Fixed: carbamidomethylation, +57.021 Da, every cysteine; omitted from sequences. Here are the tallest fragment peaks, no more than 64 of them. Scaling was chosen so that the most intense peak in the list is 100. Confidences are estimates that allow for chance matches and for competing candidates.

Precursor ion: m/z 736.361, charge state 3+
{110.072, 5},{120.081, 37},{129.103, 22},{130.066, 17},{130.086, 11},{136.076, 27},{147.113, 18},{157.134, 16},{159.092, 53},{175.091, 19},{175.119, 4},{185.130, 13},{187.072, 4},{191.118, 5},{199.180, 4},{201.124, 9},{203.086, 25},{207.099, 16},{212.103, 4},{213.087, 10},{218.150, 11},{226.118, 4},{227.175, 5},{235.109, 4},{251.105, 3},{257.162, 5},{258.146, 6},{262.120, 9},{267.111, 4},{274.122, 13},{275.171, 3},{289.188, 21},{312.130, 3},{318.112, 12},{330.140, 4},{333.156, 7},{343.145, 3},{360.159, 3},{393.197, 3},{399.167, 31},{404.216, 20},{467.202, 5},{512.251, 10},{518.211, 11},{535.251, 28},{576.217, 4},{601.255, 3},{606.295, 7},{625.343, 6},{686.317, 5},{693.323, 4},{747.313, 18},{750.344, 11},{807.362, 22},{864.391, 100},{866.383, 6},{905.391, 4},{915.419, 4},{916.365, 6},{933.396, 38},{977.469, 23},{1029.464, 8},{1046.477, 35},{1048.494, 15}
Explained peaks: y1 +K = 147.11; y2 +A = 218.15; y3 +A = 289.19; y4 +D = 404.22; y5 +M = 535.25; y6 +A = 606.30; y7 +S = 693.32; y8 +G = 750.34; y9 +G = 807.36; y10 +G = 864.39; y11 +L = 977.47; y12 +A = 1048.49; b2 +MA = 203.09; b3 +A = 274.12; b7 = 747.31; b8 +W = 933.40; b9 +I = 1046.48; y1-H2O = 129.10; y1-NH3 = 130.09; y2-NH3 = 201.12; b5-NH3 = 518.21; b8-NH3 = 916.37; b9-NH3 = 1029.46; a2 = 175.09; a8 = 905.39; int IA-CO = 157.13; int IA = 185.13; int DA = 187.07; int II-CO = 199.18; int NP = 212.10; int PD = 213.09; int II = 227.18; int FN = 262.12; int AMD = 318.11; int AFN = 333.16; int PDW = 399.17; int PDWI = 512.25; imm(F) = 120.08; imm(W) = 159.09
ID: MAAFNPDWIIALGGGSAMDAAK, probability 0.99
Modified residues: none
Chemical formula: C98H151N25O29S2
Calculated mass: 2206.0551 Da
Matched intensity: 82%
Cleavages seen: 17 of 21
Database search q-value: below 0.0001

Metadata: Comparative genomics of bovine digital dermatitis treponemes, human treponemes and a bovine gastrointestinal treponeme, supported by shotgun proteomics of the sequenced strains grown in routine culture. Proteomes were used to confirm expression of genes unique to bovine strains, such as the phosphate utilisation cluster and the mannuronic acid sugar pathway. Sample details: material: cell pellet. enzyme=trypsin. Measurements were performed with Q Exactive as the instrument.